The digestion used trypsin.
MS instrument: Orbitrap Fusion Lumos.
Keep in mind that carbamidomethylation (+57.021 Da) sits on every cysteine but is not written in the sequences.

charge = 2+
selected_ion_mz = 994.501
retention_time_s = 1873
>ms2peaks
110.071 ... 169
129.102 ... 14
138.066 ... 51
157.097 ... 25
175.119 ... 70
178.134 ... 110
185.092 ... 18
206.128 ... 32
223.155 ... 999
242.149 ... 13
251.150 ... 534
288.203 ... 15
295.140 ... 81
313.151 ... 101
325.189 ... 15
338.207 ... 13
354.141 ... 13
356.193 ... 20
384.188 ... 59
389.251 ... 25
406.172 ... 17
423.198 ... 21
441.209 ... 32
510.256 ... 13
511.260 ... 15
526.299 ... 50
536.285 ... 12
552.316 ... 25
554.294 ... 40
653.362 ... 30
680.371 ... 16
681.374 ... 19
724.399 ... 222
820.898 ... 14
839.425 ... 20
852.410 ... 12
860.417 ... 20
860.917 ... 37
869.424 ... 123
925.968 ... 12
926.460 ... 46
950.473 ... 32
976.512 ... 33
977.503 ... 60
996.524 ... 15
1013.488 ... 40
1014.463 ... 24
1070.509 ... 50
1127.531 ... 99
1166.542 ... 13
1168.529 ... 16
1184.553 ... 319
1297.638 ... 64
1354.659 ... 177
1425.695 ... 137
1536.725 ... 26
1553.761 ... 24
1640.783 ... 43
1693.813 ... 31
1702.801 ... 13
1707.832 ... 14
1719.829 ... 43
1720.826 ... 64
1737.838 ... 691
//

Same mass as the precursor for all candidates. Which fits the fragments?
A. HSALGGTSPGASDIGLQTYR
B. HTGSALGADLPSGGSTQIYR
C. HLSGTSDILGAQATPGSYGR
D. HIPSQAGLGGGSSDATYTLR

D. Matched b and y ions per candidate: 3 for A, 3 for B, 5 for C and 22 for D.

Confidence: 0.90
Fragment ions:
ion	m/z
imm. H	110.071
int. PS-CO	157.097
y1	175.119
int. PS	185.092
a2	223.155
int. AGL	242.149
b2	251.150
y2	288.203
int. PSQ-H2O	295.140
int. PSQ	313.151
int. PSQA	384.188
y3	389.251
int. PSQAG	441.209
y4	552.316
int. PSQAGL	554.294
y5	653.362
y6	724.399
y17++	820.898
y7	839.425
y18-H2O++	860.417
y18-NH3++	860.917
y18++	869.424
y19++	925.968
y8	926.460
y9	1013.488
y10	1070.509
y11	1127.531
y12-H2O	1166.542
y12	1184.553
y13	1297.638
y14	1354.659
y15	1425.695
y16-NH3	1536.725
y16	1553.761
y17	1640.783
y18-H2O	1719.829
y18-NH3	1720.826
y18	1737.838